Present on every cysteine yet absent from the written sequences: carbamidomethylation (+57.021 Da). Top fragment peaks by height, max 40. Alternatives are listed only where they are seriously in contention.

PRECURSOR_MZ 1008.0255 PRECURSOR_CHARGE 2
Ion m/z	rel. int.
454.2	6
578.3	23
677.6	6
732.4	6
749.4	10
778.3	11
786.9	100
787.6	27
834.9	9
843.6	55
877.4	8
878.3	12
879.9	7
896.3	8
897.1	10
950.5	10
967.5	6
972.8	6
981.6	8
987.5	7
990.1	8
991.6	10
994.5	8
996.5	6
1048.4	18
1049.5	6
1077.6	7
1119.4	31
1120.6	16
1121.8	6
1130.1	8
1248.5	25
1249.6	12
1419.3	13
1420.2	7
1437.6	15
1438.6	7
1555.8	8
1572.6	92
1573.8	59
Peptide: ESILPNLEAGNSLVFAHGF (probable, 90%)
Error: +10.1 ppm
Matched intensity: 76%
From protein: Ketol-acid reductoisomerase (NADP(+)) (ilvC, A0A1F2PJ06)
Organism: Acetobacterium wieringae
Stretches of unproven order: E1-I3, P5-L7, S12-V14, F15-H17, G18-F19
Identified fragments:
mz,ion
578.3,y5
749.4,b7-H2O
786.9,y15 2+
843.6,y16 2+
877.4,y8
878.3,b8-H2O
896.3,b8
897.1,b17 2+
950.5,b9-NH3
967.5,b9
991.6,y9
996.5,a10
1048.4,y10
1049.5,y10 isotope
1119.4,y11
1248.5,y12
1249.6,y12 isotope
1437.6,b14
1438.6,b14 isotope
1555.8,y15-NH3
1572.6,y15
1573.8,y15 isotope

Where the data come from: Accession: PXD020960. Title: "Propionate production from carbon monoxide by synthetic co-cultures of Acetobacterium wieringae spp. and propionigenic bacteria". Organisms in this study: Acetobacterium wieringae and Anaerotignum neopropionicum DSM 3847. Protease used: trypsin. The instrument was LTQ Orbitrap, and the fragmentation method was CID. Fragment masses are of low resolution, good to about 0.5 m/z.